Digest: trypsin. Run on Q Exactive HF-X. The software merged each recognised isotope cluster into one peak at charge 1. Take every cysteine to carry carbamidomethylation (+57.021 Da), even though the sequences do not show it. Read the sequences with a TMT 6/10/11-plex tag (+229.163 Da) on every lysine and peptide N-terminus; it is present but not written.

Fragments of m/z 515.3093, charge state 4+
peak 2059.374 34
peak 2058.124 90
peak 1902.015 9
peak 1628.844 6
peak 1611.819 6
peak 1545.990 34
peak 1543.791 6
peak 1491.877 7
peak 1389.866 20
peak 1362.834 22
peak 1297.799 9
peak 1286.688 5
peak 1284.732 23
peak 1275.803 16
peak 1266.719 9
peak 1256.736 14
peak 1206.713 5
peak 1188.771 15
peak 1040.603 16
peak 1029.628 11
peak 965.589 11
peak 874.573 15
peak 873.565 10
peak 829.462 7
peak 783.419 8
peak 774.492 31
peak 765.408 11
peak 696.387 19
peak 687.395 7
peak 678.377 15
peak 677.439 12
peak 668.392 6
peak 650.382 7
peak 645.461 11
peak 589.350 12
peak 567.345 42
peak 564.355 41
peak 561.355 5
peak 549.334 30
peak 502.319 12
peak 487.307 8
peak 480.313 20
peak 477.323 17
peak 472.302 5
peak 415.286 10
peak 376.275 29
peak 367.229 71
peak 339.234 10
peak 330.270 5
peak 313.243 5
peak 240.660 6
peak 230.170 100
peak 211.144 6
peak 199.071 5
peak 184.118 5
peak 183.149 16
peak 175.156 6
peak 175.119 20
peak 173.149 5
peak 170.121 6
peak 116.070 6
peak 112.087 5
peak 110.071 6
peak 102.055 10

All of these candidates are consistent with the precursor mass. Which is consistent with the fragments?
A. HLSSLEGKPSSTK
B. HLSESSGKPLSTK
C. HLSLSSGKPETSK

Choice B (HLSESSGKPLSTK).

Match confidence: secure
Ion assignments:
y1 376.275
y2 477.323
y3 564.355
y4 677.439
y5 774.492
y7 1188.771
y8 1275.803
y9 1362.834
y10 1491.877
b1 367.229
b1^2+ 184.118
b2 480.313
b2^2+ 240.660
b3 567.345
b4 696.387
b5 783.419
b8 1284.732
b3-H2O 549.334
b4-H2O 678.377
b5-H2O 765.408
b8-H2O 1266.719
a1 339.234
a4 668.392
a8 1256.736
int. PL-CO 183.149
int. PL 211.144
int. GK 415.286
int. SGK 502.319
int. SSGK 589.350
immonium E 102.055
immonium H 110.071
tag ion 230.170